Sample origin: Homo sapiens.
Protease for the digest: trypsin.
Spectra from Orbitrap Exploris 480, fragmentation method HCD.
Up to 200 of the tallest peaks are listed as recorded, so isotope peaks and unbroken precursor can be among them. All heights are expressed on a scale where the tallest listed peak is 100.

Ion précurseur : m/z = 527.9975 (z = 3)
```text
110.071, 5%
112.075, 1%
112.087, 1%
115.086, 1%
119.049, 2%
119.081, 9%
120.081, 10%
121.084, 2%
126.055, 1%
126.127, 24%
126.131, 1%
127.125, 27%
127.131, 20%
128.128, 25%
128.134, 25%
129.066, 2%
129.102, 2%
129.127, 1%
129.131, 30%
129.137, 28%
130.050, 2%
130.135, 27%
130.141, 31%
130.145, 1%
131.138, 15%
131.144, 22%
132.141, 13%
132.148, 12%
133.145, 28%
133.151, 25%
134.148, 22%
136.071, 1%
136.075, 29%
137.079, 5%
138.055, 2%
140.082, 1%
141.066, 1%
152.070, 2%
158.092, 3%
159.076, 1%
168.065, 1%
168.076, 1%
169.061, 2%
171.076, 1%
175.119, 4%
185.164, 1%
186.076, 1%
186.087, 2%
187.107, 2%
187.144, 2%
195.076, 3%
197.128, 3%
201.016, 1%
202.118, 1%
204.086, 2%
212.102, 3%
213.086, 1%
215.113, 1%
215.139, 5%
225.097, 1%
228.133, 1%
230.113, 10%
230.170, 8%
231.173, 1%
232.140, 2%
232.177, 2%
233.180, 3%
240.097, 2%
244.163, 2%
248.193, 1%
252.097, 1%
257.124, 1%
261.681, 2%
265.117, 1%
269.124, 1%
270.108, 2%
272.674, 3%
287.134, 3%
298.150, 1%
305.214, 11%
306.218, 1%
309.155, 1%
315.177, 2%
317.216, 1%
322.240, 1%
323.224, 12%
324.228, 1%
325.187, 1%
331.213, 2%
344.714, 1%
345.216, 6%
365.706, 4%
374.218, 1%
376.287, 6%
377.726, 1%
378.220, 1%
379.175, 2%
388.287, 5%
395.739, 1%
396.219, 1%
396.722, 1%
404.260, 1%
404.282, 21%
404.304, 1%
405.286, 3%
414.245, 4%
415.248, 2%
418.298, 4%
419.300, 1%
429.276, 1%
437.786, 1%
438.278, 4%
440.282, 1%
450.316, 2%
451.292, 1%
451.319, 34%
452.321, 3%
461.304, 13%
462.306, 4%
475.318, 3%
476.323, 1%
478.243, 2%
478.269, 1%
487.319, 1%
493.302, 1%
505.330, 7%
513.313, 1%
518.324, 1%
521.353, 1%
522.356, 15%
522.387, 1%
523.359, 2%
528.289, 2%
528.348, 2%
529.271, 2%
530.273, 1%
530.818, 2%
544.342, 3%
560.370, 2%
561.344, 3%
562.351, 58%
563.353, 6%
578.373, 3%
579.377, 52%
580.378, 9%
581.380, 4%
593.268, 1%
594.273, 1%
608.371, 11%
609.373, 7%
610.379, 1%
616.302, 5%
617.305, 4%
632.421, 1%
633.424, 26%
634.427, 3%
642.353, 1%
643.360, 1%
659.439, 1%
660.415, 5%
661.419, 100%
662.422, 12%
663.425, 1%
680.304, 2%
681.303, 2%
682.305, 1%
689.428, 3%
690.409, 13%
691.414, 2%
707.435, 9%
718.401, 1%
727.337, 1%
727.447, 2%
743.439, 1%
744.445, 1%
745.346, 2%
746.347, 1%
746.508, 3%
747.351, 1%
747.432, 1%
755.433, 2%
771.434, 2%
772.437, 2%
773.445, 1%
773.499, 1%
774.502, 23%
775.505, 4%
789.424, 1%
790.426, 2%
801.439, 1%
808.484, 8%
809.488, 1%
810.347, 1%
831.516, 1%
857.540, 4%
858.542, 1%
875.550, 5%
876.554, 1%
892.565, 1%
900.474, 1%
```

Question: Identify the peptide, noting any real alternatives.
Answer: (+304.21)-VTGVITQGAK(+304.21)
Posterior probability: 99%
Alternative assignments: none close

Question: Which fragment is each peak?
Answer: reporter ion at 126.127 | reporter ion at 126.131 | reporter ion at 127.125 | reporter ion at 127.131 | reporter ion at 128.128 | reporter ion at 128.134 | internal GA at 129.066 | reporter ion at 129.127 | reporter ion at 129.131 | reporter ion at 129.137 | reporter ion at 130.135 | reporter ion at 130.141 | reporter ion at 130.145 | reporter ion at 131.138 | reporter ion at 131.144 | reporter ion at 132.141 | reporter ion at 132.148 | reporter ion at 133.145 | reporter ion at 133.151 | reporter ion at 134.148 | internal TG-H2O at 141.066 | internal QG-CO at 158.092 | internal TG at 159.076 | internal QG at 186.087 | internal IT-CO at 187.144 | internal IT-H2O at 197.128 | internal TQ-CO at 202.118 | internal TQ-H2O at 212.102 | internal IT at 215.139 | internal TQ at 230.113 | internal QGA at 257.124 | y2 2+ at 261.681 | internal TQG-H2O at 269.124 | internal TQG at 287.134 | tag ion at 305.214 | tag ion isotope at 306.218 | a1 at 376.287 | y5-H2O 2+ at 395.739 | b1 at 404.282 | b1 isotope at 405.286 | y1 at 451.319 | y1 isotope at 452.321 | b2-H2O at 487.319 | b2 at 505.330 | y2 at 522.356 | y2 isotope at 523.359 | y8-NH3 2+ at 530.818 | b3-H2O at 544.342 | b3 at 562.351 | b3 isotope at 563.353 | y3 at 579.377 | y3 isotope at 580.378 | y3 2nd isotope at 581.380 | a4 at 633.424 | a4 isotope at 634.427 | b4 at 661.419 | b4 isotope at 662.422 | b4 2nd isotope at 663.425 | y4-H2O at 689.428 | y4-NH3 at 690.409 | y4-NH3 isotope at 691.414 | y4 at 707.435 | a5 at 746.508 | b5 at 774.502 | b5 isotope at 775.505 | y5 at 808.484 | y5 isotope at 809.488 | b6-H2O at 857.540 | b6-H2O isotope at 858.542 | b6 at 875.550 | b6 isotope at 876.554

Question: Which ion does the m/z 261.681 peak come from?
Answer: You are looking at y2 2+ at m/z 261.681, which corresponds to the last 2 residues (AK), charge 2+.

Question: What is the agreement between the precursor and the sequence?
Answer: The calculated m/z equals 527.9988; accordingly, the error equals -2.5 ppm.

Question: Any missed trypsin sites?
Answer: It has none.